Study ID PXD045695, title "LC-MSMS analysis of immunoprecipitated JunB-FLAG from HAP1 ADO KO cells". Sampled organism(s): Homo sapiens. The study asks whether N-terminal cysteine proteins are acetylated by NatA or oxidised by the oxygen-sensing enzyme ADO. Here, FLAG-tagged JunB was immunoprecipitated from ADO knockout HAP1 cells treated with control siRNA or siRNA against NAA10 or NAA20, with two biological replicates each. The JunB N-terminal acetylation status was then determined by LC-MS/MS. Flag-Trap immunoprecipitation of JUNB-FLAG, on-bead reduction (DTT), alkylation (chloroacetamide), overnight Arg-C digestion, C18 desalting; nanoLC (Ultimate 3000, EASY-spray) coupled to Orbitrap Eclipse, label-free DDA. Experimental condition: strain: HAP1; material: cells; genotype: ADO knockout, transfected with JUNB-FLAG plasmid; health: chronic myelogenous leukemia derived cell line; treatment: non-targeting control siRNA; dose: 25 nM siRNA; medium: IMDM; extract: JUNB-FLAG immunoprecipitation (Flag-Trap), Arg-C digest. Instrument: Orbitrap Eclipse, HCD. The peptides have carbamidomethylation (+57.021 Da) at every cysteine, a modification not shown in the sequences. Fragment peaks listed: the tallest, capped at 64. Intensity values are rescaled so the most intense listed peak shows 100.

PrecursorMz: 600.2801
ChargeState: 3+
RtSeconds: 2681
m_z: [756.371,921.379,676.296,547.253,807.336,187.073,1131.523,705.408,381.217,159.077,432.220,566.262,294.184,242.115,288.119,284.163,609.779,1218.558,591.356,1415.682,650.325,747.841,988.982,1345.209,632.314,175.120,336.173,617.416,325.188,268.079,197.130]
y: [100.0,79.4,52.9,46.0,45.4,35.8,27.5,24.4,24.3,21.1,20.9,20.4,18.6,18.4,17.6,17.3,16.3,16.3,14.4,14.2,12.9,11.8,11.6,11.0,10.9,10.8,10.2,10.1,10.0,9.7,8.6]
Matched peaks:
y1 +R: 175.120
y3 +QE: 432.220
y4 +D: 547.253
y5 +E: 676.296
y6 +M: 807.336
y7 +N: 921.379
y9 +PI: 1131.523
y9²⁺: 566.262
y10 +S: 1218.558
y10²⁺: 609.779
y13²⁺ +PPV: 756.371
b2 +DA: 187.073
b3 +T: 288.119
b7-H2O: 650.325
a2: 159.077
int(PV): 197.130
int(PVS): 284.163
int(PPV): 294.184
int(PIN): 325.188
int(PPVS): 381.217
int(PPVSPI): 591.356
Peptide call: DATPPVSPINMEDQER (prob. 0.99)
Modifications: none | Precursor error: -1.0 ppm | Explained intensity: 82% | Cleavages seen: 10 of 15 | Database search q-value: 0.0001 | Protein: Transcription factor JunB (JUNB, P17275) | Position in protein: 253-268 | Order taken from the database: D1-A2, P4-V6, P8-I9, Q14-E15